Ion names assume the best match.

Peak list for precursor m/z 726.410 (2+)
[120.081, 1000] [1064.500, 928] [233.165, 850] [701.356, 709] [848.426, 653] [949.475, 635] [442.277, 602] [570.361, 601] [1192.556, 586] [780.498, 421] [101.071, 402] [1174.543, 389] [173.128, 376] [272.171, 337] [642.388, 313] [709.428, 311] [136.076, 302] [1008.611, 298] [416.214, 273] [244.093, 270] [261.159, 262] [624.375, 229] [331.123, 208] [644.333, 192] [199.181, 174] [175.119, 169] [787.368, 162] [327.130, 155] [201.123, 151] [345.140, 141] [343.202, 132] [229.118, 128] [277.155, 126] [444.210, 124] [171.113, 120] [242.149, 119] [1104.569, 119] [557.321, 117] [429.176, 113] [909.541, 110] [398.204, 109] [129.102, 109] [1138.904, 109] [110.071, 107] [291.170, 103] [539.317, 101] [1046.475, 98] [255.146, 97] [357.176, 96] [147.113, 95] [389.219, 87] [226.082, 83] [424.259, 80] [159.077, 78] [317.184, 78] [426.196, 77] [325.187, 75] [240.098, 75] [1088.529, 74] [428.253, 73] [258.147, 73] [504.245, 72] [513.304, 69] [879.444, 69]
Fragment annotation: 570.361 (y5) | 780.498 (y7) | 1008.611 (y9) | 416.214 (a5) | 331.123 (b4) | 343.202 (y3-NH3) | 444.210 (b5) | 909.541 (y8) | 129.102 (y1-H2O) | 147.113 (y1) | 159.077 (b2) | 426.196 (b5-H2O)
Candidates, best first:
  TGDGIVEPIPLNVK (confidence 90%)
Formula: C65H110N16O21 | Cleavages seen: 7 of 13 | Neutral mass: 1450.805 Da | Order taken from the database: T1-G2, D3-G4, P8-I9, P10-V13
Likely also present: FLQDTFGSDGLPR/2 at m/z 726.86, with 175.119 (y1) | 261.159 (b2) | 272.171 (y2) | 389.219 (b3) | 442.277 (y4) | 504.245 (b4) | 644.333 (y6) | 701.356 (y7) | 848.426 (y8) | 949.475 (y9) | 1064.500 (y10) | 1192.556 (y11)

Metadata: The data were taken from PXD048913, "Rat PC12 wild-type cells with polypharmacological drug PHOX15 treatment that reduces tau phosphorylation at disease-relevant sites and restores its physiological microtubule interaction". The biological source of the sample is Rattus norvegicus. For digestion, trypsin was used. Run on Q Exactive.